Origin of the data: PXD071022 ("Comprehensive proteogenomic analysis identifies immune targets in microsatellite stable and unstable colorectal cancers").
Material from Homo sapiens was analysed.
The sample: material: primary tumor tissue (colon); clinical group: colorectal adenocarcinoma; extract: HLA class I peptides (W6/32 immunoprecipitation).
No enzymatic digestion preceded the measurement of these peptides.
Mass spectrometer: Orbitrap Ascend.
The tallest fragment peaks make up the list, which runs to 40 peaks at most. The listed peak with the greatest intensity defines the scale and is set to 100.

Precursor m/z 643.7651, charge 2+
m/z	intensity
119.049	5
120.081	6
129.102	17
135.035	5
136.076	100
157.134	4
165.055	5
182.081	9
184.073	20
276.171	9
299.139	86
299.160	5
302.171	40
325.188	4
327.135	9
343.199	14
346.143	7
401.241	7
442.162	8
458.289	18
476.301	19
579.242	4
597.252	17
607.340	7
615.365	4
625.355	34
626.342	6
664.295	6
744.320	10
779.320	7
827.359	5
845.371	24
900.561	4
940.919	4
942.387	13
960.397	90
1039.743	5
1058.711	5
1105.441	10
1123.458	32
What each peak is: y1 +Y (182.081), y5 (597.252), y6 +F (744.320), y7 +T (845.371), y8 +D (960.397), y9 +Y (1123.458), b2 +YY (327.135), b3 +D (442.162), b9 (1105.441), y5-H2O (579.242), y7-H2O (827.359), y8-H2O (942.387), a2 (299.139), FK internal (276.171), imm(F) (120.081), imm(Y) (136.076)
Proposed peptide: YYDTFKGDDY (99%)
Modified residues: none; Molecular formula: C60H75N11O21; Error: +1.4 ppm; Share of listed intensity explained: 63%; Cleavages seen: 6 of 9; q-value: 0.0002; From protein: Amyloid beta precursor like protein 2 (APLP2, Q06481); Taxon: Homo sapiens; Observed mass: 1285.516 Da; Residues the ladder does not order: K6-D9